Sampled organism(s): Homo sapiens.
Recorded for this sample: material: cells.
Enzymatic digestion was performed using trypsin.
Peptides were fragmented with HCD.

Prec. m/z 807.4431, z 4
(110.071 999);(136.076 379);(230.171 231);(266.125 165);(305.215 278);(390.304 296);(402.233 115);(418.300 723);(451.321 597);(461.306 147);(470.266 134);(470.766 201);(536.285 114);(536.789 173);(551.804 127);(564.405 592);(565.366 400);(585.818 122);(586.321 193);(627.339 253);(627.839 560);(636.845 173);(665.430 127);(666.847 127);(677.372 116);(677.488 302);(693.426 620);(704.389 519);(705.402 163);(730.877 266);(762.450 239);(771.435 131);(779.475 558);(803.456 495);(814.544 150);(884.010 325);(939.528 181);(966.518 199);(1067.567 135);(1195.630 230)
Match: [TMTpro]-GVENVYTQHQPFLHETLDHLIK[TMTpro] (99%)
Theoretical neutral mass: 3225.7432 Da; Explained intensity: 53%; Protein: Vacuolar protein sorting-associated protein 45 (VPS45, Q9NRW7); Residues: 458-479; Stretches of unproven order: G1-V2, E3-N4, P11-L13, H14-D18
Annotated peaks: 110.07 immonium H; 136.08 immonium Y; 266.13 internal QH; 305.22 whole tag; 451.32 y(1); 461.31 b(2); 564.41 y(2); 666.85 b(9)(2+); 677.49 y(3); 704.39 b(4); 705.40 y(9)(2+); 730.88 b(10)(2+); 803.46 b(5); 814.54 y(4); 884.01 y(12)(2+); 939.53 y(13)-NH3(2+); 966.52 b(6); 1067.57 b(7); 1195.63 b(8)